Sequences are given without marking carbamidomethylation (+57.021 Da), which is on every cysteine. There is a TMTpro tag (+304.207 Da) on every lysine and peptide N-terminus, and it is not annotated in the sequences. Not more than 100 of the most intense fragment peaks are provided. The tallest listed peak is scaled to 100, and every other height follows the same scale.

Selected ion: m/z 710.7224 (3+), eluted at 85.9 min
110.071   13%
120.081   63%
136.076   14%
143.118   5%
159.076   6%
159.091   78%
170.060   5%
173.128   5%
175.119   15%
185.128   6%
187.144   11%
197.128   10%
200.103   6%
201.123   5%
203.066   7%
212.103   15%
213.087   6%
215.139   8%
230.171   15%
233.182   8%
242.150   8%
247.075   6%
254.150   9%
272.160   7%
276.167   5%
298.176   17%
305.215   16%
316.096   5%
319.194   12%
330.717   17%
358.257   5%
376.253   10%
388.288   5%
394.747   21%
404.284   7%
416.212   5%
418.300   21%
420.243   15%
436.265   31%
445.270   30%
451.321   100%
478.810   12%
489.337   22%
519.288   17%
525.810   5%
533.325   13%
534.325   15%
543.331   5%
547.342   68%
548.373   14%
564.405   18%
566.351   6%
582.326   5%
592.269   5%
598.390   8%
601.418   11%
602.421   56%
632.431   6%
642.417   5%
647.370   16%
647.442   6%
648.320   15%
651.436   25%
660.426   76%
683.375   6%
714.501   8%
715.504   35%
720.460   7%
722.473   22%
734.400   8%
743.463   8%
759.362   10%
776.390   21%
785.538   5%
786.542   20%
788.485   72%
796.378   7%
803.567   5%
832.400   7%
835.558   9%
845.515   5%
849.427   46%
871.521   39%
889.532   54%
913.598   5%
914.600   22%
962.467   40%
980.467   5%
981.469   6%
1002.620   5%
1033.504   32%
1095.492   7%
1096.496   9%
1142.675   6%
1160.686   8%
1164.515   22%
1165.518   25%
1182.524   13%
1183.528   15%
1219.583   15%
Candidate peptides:
  DLNSDMDSILASLK	very strong
Modified residues: only the fixed ones
Elemental formula: C79[13C]14H158N18[15N]4O31S
Mass error: -3.8 ppm
Share of listed intensity explained: 24%
Bond coverage: 13 of 13
Source protein: Trifunctional enzyme subunit alpha, mitochondrial (HADHA, P40939)
Taxon: Homo sapiens
Stretches of unproven order: none
Peak assignments:
451.321: y1
849.427: b5
651.436: y3
1165.518: b8-H2O+i
722.473: y4
1164.515: b8-H2O
564.405: y2
305.215: intact tag
647.370: b3
1183.528: b8+i
420.243: b1
1182.524: b8
533.325: b2
254.150: LAS-H2O internal
835.558: y5
1096.496: b7+i
734.400: b4
1095.492: b7
272.160: LAS internal
832.400: b5-NH3
981.469: b6+i
980.467: b6

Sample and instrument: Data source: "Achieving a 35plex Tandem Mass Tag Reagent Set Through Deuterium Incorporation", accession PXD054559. Origin (species): Homo sapiens. enzyme=trypsin. MS/MS fragmentation: HCD.